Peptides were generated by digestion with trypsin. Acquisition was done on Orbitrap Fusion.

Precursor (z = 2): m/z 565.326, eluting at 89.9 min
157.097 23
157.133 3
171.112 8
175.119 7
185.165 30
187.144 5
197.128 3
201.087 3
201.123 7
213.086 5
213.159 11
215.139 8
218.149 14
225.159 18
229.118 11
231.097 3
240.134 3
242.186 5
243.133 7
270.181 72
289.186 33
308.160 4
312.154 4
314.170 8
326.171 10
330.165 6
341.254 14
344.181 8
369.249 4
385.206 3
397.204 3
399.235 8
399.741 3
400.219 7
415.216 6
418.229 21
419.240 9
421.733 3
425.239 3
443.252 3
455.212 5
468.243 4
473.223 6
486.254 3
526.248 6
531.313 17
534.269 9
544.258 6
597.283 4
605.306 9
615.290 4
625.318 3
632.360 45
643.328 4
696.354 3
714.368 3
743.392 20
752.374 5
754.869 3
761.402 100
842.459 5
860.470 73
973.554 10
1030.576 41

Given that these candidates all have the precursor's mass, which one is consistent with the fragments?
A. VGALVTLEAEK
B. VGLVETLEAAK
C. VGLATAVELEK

Answer: B (VGLVETLEAAK). Matches among the b and y ions: 3 for A, 12 for B and 5 for C.

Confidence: confident, 99%
Peaks accounted for: b2 157.097, int(GL) 171.112, int(LV-CO) 185.165, int(TL-CO) 187.144, int(TL-H2O) 197.128, int(EA) 201.087, y2-NH3 201.123, int(ET-H2O) 213.086, int(LV) 213.159, int(TL) 215.139, y2 218.149, int(VE) 229.118, int(ET) 231.097, a3 242.186, int(LE) 243.133, b3 270.181, y3 289.186, int(VET-H2O) 312.154, int(LEA) 314.170, int(ETL-H2O) 326.171, int(VET) 330.165, a4 341.254, int(ETL) 344.181, b4 369.249, int(LEAA) 385.206, y4-H2O 400.219, int(TLEA) 415.216, y4 418.229, y8-H2O^2 421.733, int(LVET) 443.252, int(ETLE) 473.223, y5 531.313, y6 632.360, y7-H2O 743.392, y7 761.402, y8-H2O 842.459, y8 860.470, y9 973.554, y10 1030.576